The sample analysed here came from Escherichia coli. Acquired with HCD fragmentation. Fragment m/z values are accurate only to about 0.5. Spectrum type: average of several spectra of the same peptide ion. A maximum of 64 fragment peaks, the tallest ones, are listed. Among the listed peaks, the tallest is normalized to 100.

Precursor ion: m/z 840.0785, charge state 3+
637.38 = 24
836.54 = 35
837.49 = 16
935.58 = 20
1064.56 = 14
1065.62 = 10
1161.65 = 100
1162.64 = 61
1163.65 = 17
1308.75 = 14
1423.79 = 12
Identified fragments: y8 836.54, y8 isotope 837.49, y9 935.58, y10 1064.56, y10 isotope 1065.62, y11 1161.65, y11 isotope 1162.64, y12 1308.75
Sequences that fit:
- YSDN(deam)GSTLSAVNFPEVSLPLHGGR: about even
- YSDNGSTLSAVN(deam)FPEVSLPLHGGR: less likely
These differ only in where the modification sits.